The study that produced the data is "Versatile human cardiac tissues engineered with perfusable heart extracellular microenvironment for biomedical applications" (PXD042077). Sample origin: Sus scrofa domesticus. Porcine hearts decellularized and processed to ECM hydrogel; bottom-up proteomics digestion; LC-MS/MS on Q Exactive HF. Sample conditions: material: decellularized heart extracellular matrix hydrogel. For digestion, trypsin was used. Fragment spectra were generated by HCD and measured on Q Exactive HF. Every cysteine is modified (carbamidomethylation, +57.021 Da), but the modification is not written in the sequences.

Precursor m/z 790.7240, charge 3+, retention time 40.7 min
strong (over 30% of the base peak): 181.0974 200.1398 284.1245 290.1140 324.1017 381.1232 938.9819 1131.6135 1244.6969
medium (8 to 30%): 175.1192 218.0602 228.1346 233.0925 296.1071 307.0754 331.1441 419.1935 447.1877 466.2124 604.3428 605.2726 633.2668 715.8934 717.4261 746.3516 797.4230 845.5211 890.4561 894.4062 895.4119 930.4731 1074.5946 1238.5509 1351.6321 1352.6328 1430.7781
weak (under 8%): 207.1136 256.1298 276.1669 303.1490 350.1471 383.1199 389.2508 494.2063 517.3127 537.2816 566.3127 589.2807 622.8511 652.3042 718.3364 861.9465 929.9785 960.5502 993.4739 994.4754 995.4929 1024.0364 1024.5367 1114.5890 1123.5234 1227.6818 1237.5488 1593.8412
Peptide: YCGIPGEYWLGNDKISQLTR, probability 0.99
Mods: only the fixed ones
Elemental formula: C106H160N28O32S
Monoisotopic mass: 2369.1474 Da
Share of listed intensity explained: 66%
Bond coverage: 18 of 19
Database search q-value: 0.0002
Order not shown by the fragments: Y1-C2
Fragment ions: y1 (175.1192); int. CG (218.0602); y2 (276.1669); int. PGE (284.1245); a2 (296.1071); b2 (324.1017); int. CGI (331.1441); b3 (381.1232); y3 (389.2508); int. PGEY (447.1877); a4 (466.2124); b4 (494.2063); y4 (517.3127); y10 2+ (566.3127); y5 (604.3428); y11 2+ (622.8511); int. PGEYW (633.2668); y12 2+ (715.8934); y6 (717.4261); int. PGEYWL (746.3516); y13 2+ (797.4230); y7 (845.5211); y14 2+ (861.9465); y15 2+ (890.4561); y16-H2O 2+ (929.9785); y16-NH3 2+ (930.4731); y16 2+ (938.9819); y8 (960.5502); y18 2+ (1024.0364); y18 2+ isotope (1024.5367); y9 (1074.5946); y10-NH3 (1114.5890); y10 (1131.6135); y11-NH3 (1227.6818); y11 (1244.6969); y12 (1430.7781); y13 (1593.8412)